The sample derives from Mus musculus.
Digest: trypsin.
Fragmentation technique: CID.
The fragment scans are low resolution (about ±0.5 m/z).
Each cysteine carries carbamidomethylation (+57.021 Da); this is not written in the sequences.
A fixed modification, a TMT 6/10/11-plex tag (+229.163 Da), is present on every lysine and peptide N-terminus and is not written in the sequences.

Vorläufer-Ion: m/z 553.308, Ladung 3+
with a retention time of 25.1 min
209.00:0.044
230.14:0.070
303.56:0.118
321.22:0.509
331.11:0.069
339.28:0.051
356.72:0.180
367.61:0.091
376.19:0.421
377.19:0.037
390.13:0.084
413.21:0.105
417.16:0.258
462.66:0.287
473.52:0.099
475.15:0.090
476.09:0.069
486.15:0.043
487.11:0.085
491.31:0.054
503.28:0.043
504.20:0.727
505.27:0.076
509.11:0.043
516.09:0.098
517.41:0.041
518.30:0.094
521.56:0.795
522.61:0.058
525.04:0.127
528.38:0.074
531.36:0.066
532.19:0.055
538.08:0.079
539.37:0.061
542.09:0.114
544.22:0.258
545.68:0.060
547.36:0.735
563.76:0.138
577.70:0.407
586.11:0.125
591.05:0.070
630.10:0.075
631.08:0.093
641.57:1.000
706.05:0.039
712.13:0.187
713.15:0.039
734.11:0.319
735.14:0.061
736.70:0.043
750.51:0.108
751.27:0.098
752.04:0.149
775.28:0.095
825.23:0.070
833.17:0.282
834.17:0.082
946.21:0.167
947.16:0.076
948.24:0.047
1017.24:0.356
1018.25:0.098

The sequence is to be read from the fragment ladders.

The 3+ precursor at m/z 553.308 corresponds to a neutral mass of 1656.902 Da.

y-ion ladder, read starting at the C-terminus, from H2O plus a proton (19.018):
y1 376.19: +357.17 = K(+229.16)
y2 504.20: +128.01 = Q
y4 712.13: +207.93 = a gap that may be A + H (this step gives no order)
y5 825.23: +113.10 = L/I
Last y ion to whole peptide (MH+): 832.68 = a gap that this step does not resolve

The b series is read from the N-terminus and starts from a proton (1.007):
b? 734.11: +733.10 = a gap that may be F + K(+229.16), or K(+229.16) + M(+15.99), after taking off the terminal +229.16 (this step gives no order)
b? 833.17: +99.06 = V
b? 946.21: +113.04 = L/I
b? 1017.24: +71.03 = A
MH+ minus water minus the last b ion: 622.66 = a gap that this step does not resolve

Joining the ladders at b 1017.24 and y 504.20: 137.48 = H

Together the steps give <733.10>VLAHQK, with each open stretch written as its mass. Any L could be I.

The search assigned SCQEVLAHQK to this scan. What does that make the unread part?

Gap 733.10 -> [TMT6plex]-SC[Carbamidomethyl]QE (733.327)
The peptide's calculated mass is 1656.902 Da.

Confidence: 99%
Ion assignments:
- 321.22: y3++
- 356.72: y4++
- 367.61: b4++
- 376.19: y1
- 377.19: y1 iso1
- 413.21: y5++
- 417.16: b5++
- 462.66: y6++
- 473.52: b6++
- 486.15: y2-H2O
- 487.11: y2-NH3
- 504.20: y2
- 505.27: y2 iso1
- 509.11: b7++
- 518.30: y7-H2O++
- 547.36: parent-H2O+++
- 577.70: b8++
- 591.05: y8++
- 641.57: b9++
- 712.13: y4
- 713.15: y4 iso1
- 734.11: b4
- 735.14: b4 iso1
- 825.23: y5
- 833.17: b5
- 834.17: b5 iso1
- 946.21: b6
- 947.16: b6 iso1
- 1017.24: b7
- 1018.25: b7 iso1